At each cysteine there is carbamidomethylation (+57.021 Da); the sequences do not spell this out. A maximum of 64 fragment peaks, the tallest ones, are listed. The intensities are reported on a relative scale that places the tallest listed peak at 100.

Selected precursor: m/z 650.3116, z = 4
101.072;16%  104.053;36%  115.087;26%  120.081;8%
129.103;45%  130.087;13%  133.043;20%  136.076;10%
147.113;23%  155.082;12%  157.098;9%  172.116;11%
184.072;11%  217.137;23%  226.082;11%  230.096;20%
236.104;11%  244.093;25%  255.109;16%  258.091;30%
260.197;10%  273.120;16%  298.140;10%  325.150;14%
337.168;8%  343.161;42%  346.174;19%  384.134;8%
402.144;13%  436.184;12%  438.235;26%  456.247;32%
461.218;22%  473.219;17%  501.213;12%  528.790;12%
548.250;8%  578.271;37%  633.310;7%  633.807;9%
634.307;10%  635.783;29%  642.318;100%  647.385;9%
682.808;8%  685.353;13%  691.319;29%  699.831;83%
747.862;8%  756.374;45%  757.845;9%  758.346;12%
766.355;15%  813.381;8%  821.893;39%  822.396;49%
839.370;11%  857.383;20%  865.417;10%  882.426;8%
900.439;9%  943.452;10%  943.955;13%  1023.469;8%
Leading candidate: QDVLPCSGVMLDGTSRFSCRGQK
Est. probability: 0.99
Elemental formula: C106H176N34O36S3; Calculated monoisotopic mass: 2597.2149 Da; Mass error: +0.9 ppm; Intensity explained: 67%; Backbone bonds with an ion: 12 of 22; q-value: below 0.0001; Protein match: Alcohol dehydrogenase 6A (class V) (Adh6a, E9Q5Z6); Protein positions: 115-137; Species: Mus musculus; Neutral mass: 2597.217 Da; Residues whose order the peaks leave open: Q1-D2, S7-G8, G13-R16, F17-Q22
Fragment assignments:
mz,ion
101.07,a1
104.05,imm(M)
120.08,imm(F)
129.10,y1-H2O
130.09,y1-NH3
133.04,imm(C(cam))
147.11,y1
157.10,int(GV)
226.08,b2-H2O
230.10,int(PC-CO)
244.09,b2
258.09,int(PC)
325.15,b3-H2O
343.16,b3
402.14,int(PCSG)
438.24,b4-H2O
456.25,b4
501.21,int(PCSGV)
633.31,y11-H2O²⁺
633.81,y11-NH3²⁺
634.31,y11-NH3²⁺ isotope
642.32,y11²⁺
691.32,y12-NH3²⁺
699.83,y12²⁺
747.86,y13-NH3²⁺
756.37,y13²⁺
813.38,y14-NH3²⁺
821.89,y14²⁺
822.40,y14²⁺ isotope
839.37,b8-H2O
857.38,b8
882.43,y7
943.45,y17²⁺
943.96,y17²⁺ isotope
1023.47,y18²⁺

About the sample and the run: organism=Mus musculus. Experimental condition: fraction: SAX fraction pH 11. The enzyme used for digestion was trypsin. Precursor fragmentation: HCD.